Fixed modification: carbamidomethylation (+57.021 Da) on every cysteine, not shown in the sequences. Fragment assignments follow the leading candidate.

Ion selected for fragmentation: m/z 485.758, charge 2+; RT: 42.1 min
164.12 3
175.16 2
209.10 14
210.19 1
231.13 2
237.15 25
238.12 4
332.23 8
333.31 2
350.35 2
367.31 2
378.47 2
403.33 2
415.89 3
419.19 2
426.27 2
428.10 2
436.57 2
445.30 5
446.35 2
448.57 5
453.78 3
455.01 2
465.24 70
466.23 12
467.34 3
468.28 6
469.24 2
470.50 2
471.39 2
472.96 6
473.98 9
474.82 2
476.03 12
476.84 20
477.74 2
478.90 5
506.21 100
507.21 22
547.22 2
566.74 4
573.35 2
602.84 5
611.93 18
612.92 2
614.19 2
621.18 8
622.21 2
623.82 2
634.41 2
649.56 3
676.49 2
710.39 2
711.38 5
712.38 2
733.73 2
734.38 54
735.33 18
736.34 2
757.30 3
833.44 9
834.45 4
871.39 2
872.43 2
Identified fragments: [(506.21, "y4"), (734.38, "y6 +LD"), (833.44, "y7 +V"), (237.15, "b2 +HV"), (350.35, "b3 +L"), (465.24, "b4 +D"), (332.23, "b3-H2O"), (209.10, "a2"), (476.84, "parent-H2O^2"), (466.23, "b4 13C"), (507.21, "y4 13C"), (735.33, "y6 13C"), (834.45, "y7 13C")]
Proposed peptides:
#1 HVLDPSFR - firm
PTMs: none; Monoisotopic mass: 969.5032 Da; Share of listed intensity explained: 68%; Precursor neutral mass: 969.501 Da

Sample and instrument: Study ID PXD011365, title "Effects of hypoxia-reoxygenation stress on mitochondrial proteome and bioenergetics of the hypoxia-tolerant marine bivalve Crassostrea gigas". The sample was taken from Magallana gigas. Sample conditions: material: gill mitochondria; extract: phosphoprotein-enriched mitochondrial proteins. Cleavage enzyme: trypsin. How were the ions fragmented? By CID. Fragment m/z values are accurate only to about 0.5.